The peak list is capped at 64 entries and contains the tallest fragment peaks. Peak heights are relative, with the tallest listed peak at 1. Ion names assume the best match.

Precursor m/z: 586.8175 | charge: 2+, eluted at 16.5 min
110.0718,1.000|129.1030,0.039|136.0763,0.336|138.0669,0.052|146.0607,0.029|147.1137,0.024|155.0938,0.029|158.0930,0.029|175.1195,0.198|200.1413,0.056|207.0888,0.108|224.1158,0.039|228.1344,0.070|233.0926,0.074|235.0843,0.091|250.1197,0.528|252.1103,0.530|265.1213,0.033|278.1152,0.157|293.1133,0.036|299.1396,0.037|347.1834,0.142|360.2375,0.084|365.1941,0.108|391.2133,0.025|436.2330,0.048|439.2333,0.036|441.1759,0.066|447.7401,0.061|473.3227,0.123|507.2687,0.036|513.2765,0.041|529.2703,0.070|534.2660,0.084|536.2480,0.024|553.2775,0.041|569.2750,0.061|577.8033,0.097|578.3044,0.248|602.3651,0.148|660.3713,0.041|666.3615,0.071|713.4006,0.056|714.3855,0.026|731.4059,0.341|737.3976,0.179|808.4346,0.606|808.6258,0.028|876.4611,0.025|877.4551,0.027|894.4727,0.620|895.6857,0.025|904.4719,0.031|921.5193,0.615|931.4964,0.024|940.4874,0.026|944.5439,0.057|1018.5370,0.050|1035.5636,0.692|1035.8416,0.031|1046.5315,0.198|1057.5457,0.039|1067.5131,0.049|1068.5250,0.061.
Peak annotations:
y1 175.1195
y3 439.2333
y4 553.2775
y5 666.3615
y6 737.3976
y7 808.4346
y8 921.5193
y9 1035.5636
b2 252.1103
b3 365.1941
b4 436.2330
b5 507.2687
y1-17 158.0930
y4-17 536.2480
y9-17 1018.5370
b2-17 235.0843
b3-18 347.1834
a2 224.1158
parent-18^2 577.8033
parent-17^2 578.3044
NI-28 internal 200.1413
NI internal 228.1344
TY internal 265.1213
Imm-H 110.0718
Imm-Y 136.0763
Best match: HNIAALNTYR
Conf.: 0.99
Modifications: none; Theoretical neutral mass: 1171.6098 Da; Precursor mass error: +9.1 ppm; Bond coverage: 8 of 9; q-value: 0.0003; Source protein: Flagellin (SAMN02745219_02768, A0A1M6K292); Neutral mass: 1171.620 Da; Stretches of unproven order: T8-Y9

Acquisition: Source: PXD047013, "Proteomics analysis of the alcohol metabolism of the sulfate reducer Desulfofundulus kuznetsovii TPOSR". The analysed material came from Desulfofundulus sp. TPOSR. The protease here was trypsin. The fragmentation method was HCD, and the measurements were made on Orbitrap Exploris 480.